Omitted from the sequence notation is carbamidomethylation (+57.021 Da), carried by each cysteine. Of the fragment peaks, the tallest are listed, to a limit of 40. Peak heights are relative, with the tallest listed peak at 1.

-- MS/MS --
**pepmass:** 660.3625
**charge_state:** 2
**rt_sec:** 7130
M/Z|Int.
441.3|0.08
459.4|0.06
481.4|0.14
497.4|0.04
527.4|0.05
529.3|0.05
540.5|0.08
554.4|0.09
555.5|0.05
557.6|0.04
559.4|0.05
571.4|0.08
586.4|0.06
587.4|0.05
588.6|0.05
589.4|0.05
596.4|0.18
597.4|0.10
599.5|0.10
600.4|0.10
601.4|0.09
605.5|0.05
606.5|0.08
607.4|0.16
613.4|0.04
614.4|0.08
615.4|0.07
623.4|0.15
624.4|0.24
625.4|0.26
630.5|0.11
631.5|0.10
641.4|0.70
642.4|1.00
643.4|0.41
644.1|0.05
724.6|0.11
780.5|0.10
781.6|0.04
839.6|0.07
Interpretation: VLVEVLADPLDH (0.40)
Measured neutral mass: 1318.710 Da
Matched peaks: {"y4": 481.4, "y5": 596.4, "y7": 780.5, "y10(2+)": 554.4, "b4": 441.3, "b5": 540.5, "b7": 724.6, "b8": 839.6, "y5 iso1": 597.4, "y7 iso1": 781.6}

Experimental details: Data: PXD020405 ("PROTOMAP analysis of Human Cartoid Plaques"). The sample is from Homo sapiens. The sample: material: carotid atherosclerotic plaque tissue; clinical group: carotid atherosclerosis; method: SDS-PAGE in-gel tryptic digest, label-free LC-MS/MS; fraction: gel band 16. The proteins had been digested by trypsin. Which fragmentation method? CID. Fragment tolerance: 0.5 m/z.